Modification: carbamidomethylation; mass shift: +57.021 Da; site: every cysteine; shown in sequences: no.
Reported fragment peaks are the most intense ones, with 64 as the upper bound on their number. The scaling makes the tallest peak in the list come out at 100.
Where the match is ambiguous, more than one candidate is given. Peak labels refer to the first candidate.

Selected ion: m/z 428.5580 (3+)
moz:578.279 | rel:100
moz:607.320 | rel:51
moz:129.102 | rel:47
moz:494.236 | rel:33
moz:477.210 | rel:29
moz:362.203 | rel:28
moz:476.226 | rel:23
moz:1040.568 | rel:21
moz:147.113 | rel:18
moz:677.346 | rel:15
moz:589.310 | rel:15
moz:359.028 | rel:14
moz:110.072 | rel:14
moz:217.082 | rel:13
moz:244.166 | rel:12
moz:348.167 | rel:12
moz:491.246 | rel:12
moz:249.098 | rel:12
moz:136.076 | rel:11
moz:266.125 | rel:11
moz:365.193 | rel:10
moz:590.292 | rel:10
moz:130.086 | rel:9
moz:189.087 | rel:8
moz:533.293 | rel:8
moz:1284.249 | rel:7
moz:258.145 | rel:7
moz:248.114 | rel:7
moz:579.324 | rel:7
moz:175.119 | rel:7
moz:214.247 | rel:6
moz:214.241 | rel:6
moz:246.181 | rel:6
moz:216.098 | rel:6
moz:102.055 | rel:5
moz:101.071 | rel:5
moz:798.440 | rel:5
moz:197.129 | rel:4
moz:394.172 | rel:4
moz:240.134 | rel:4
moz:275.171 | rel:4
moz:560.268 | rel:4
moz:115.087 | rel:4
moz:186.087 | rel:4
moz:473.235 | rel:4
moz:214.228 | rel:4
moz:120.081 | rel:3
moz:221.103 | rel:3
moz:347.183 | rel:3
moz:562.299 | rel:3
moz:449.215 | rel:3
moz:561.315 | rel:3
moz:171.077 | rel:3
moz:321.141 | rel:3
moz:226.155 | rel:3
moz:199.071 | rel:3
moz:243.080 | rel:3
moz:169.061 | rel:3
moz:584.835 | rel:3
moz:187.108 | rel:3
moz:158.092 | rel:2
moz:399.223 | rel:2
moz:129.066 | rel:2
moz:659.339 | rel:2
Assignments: 101.071 a1, 102.055 Imm-E, 110.072 Imm-H, 129.102 y1-H2O, 130.086 y1-NH3, 147.113 y1, 187.108 VS internal, 189.087 SE-CO internal, 199.071 SE-H2O internal, 216.098 SQ internal, 217.082 SE internal, 248.114 b2-H2O, 249.098 b2-NH3, 258.145 y2-NH3, 266.125 b2, 275.171 y2, 347.183 b3-H2O, 348.167 b3-NH3, 362.203 y3, 365.193 b3, 473.235 y4-H2O, 476.226 b4-H2O, 477.210 b4-NH3, 491.246 y4, 494.236 b4, 560.268 y5-H2O, 578.279 y5, 579.324 a5, 589.310 b5-H2O, 590.292 b5-NH3, 607.320 b5, 659.339 y6-H2O, 677.346 y6
Assignment: QHVEIVSESQK (0.99)
PTMs: none
Molecular formula: C54H90N16O20
Calculated mass: 1282.6517 Da
Matched intensity: 76%
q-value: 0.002

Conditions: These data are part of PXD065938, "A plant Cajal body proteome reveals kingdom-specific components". Sample organism: Nicotiana benthamiana. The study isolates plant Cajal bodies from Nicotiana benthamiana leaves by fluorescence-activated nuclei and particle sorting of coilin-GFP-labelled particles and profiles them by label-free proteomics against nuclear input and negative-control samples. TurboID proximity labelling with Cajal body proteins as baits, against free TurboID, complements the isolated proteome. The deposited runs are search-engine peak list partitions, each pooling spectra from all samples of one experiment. Experimental condition: material: leaf; extract: streptavidin-enriched biotinylated proteins; treatment: biotin labelling; method: Q Exactive HF, top7; pooled peak list. Proteolysis: trypsin. Processing: isotope clusters collapsed and converted to charge 1; other peaks left as measured.